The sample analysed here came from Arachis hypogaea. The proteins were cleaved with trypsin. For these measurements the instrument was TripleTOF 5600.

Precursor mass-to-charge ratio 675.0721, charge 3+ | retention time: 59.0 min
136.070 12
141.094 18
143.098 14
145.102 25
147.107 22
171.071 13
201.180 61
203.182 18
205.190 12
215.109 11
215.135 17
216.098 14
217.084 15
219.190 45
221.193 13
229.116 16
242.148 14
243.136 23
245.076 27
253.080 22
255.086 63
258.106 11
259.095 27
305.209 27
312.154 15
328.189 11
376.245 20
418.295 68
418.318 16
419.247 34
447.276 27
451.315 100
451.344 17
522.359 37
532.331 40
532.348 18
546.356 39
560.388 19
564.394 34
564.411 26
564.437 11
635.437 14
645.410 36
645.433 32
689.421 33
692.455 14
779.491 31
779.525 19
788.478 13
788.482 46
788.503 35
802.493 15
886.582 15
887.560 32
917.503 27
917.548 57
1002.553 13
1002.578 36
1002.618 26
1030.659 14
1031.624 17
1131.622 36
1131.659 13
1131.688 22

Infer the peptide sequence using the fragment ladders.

The precursor is at m/z 675.0721, its charge is 3+, and its neutral mass is 2022.194 Da.

From the C-terminus, the y series, with water plus one proton (19.018) as its origin:
y1 451.315: +432.297 = K(+304.21)
y2 564.394: +113.079 = L/I
y3 692.455: +128.061 = Q
y4 779.491: +87.036 = S
From the last y ion to the intact peptide (MH+): 1243.71 = a gap (residues unknown)

The b-ion series, read from the N-terminus, with a start of 1.007 (one proton):
b1 418.295: +417.288 = L/I with the terminal +304.21
b2 546.356: +128.061 = Q
b4 788.482: +242.126 = a gap, perhaps E + L/I
b5 887.560: +99.078 = V
b6 1002.578: +115.018 = D
b7 1131.622: +129.044 = E

b 1131.622 plus y 779.491 differs from the neutral mass plus two protons by 113.10 = L/I

Putting the steps together: (+304.21)-LQ<242.126>VDELSQLK(+304.21). This is not a full sequence. Read L as L or I.

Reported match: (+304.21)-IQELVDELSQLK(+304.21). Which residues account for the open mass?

Gap 242.126 -> EL (242.127)
Total: 2022.182 Da calculated, 2022.194 Da from the precursor.

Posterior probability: 99%
Identified fragments:
m/z 451.32: y1
m/z 564.39: y2
m/z 692.46: y3
m/z 779.49: y4
m/z 418.30: b1
m/z 546.36: b2
m/z 788.48: b4
m/z 887.56: b5
m/z 1002.58: b6
m/z 1131.62: b7
m/z 328.19: LVD internal